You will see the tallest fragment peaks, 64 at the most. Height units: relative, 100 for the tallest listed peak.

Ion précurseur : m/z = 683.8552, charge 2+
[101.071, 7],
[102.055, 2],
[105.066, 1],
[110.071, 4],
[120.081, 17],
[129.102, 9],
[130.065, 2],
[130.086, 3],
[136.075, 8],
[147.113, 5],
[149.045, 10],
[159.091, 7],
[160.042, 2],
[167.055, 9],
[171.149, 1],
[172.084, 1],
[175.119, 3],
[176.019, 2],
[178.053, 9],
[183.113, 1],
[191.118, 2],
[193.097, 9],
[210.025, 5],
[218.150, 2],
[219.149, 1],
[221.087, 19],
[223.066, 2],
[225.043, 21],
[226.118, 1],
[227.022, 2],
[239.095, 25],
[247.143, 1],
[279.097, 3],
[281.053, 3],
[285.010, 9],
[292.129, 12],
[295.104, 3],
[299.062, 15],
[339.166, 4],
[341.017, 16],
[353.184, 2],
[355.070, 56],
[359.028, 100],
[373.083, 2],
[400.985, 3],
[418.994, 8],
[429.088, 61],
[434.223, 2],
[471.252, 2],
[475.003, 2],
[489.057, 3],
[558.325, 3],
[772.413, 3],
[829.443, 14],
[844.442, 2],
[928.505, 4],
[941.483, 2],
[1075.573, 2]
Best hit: GYAFVGPQLTDAK - very high, 99%
Chemical formula: C63H95N15O19 | Calculated monoisotopic mass: 1365.6929 Da | Mass error: +2.2 ppm | Bond coverage: 7 of 12 | Precursor neutral mass: 1365.696 Da | Residues the ladder does not order: G1-A3, P7-L9, T10-D11
Fragment assignments:
mz,ion
147.113,y1
218.150,y2
434.223,y4
772.413,y7
829.443,y8
928.505,y9
1075.573,y10
292.129,b3
129.102,y1-H2O
130.086,y1-NH3
193.097,a2
101.071,imm(Q)
120.081,imm(F)
136.075,imm(Y)

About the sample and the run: The proteins underwent trypsin digestion. The measurements were made on Orbitrap Fusion. Peaks come from MaxQuant's processed lists, in which most multiply charged fragments are given as 1+.